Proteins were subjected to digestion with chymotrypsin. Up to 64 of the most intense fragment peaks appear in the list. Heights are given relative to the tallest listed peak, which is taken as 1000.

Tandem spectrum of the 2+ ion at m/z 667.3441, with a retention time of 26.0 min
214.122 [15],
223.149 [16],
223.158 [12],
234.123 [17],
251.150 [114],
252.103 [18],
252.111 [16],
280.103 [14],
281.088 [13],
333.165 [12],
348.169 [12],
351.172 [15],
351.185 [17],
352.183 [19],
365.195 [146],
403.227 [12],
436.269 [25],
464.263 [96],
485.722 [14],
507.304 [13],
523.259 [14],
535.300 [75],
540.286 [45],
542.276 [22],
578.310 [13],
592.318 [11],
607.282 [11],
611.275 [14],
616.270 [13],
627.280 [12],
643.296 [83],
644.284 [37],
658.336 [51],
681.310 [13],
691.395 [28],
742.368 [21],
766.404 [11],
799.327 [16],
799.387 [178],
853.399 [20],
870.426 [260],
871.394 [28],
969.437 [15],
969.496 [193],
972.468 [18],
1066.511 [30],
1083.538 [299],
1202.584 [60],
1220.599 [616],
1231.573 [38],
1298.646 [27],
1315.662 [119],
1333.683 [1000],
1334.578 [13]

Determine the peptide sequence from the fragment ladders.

From precursor m/z 667.3441 and charge 2+, the neutral mass comes to 1332.674 Da.

Reading the y ions from the C-terminus, with water plus a proton (19.018) as the start:
y(n) 403.227: +384.209 = a gap of unknown composition
y(n) 540.286: +137.059 = H
y(n) 643.296: +103.010 = C
y(n) 742.368: +99.072 = V
y(n) 799.387: +57.019 = G
y(n) 870.426: +71.039 = A
y(n) 969.496: +99.070 = V
y(n) 1083.538: +114.042 = N
y(n) 1220.599: +137.061 = H
Subtracting the last y ion from MH+: 113.08 = L/I

The b ions, taken from the N-terminus, build up from a proton (1.007):
b2 251.150: +250.143 = possibly H + L/I (order not shown)
b3 365.195: +114.045 = N
b4 464.263: +99.068 = V
b5 535.300: +71.037 = A
b6 592.318: +57.018 = G
b7 691.395: +99.077 = V
b(n) 1202.584: +511.189 = a gap of unknown composition
Last b ion to whole peptide (MH+, less water): 113.09 = L/I

b 1202.584 plus y 403.227 differs from the neutral mass plus two protons by 271.12 = possibly D + R (order not shown)

That gives LHNVAGVCH<271.12>L; these steps do not settle the rest. L = Leu or Ile.

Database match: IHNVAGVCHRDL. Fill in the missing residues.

The gap of 271.12 is RD, calculated 271.128.
Peptide mass: 1332.672 Da (calculated).

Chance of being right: 99%
Annotated peaks:
223.158	a2
251.150	b2
252.111	internal HN
348.169	b3-NH3
365.195	b3
403.227	y3
436.269	a4
464.263	b4
507.304	a5
523.259	y4-NH3
535.300	b5
540.286	y4
542.276	y10^2
592.318	b6
643.296	y5
658.336	precursor-H2O^2
691.395	b7
742.368	y6
799.387	y7
853.399	y8-NH3
870.426	y8
969.496	y9
1066.511	y10-NH3
1083.538	y10
1202.584	b11
1220.599	y11
1333.683	precursor